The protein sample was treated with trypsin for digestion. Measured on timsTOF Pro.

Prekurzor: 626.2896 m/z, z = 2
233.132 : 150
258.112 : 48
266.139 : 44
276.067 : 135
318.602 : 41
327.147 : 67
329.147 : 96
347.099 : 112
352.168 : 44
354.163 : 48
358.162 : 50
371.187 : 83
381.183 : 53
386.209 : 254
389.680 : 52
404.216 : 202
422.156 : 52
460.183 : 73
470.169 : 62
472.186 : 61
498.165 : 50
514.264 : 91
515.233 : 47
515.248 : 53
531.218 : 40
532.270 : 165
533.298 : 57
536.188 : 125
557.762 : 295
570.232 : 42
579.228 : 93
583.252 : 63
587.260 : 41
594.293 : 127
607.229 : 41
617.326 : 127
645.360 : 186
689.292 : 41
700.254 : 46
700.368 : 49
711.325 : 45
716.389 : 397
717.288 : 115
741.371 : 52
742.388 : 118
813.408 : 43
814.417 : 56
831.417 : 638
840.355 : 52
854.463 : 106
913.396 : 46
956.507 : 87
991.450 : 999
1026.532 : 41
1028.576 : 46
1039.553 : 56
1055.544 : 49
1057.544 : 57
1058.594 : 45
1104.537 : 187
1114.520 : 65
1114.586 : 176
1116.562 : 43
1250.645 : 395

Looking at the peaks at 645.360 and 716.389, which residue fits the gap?
The two peaks differ by 71.029; this matches alanine (A), residue mass 71.037.

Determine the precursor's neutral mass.
Subtract 1.00728 from the m/z and multiply the result by 2: 1250.565 Da.

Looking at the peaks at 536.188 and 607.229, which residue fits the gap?
gap=71.041; residue=alanine (A); residue mass=71.037

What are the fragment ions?
233.132 a2; 276.067 int C(+57.02)D; 329.147 int QEA; 386.209 y4-H2O; 404.216 y4; 472.186 b4-CH4SO; 514.264 y5-H2O; 515.248 y5-NH3; 532.270 y5; 536.188 b4; 579.228 a5; 594.293 precursor-CH4SO++; 607.229 b5; 645.360 y6; 716.389 y7; 813.408 y8-H2O; 831.417 y8; 991.450 y9; 1104.537 y10

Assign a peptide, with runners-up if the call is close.
M(+15.99)LC(+57.02)DALQEAGK
Conf.: high, 99%

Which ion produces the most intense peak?
That peak, m/z 991.450, is y9: the last 9 residues (CDALQEAGK), charge 1+.

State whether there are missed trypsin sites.
Zero.

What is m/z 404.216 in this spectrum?
m/z 404.216 represents y4, namely the last 4 residues (EAGK), charge 1+.

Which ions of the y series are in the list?
y4, y5, y6, y7, y8, y9 and y10.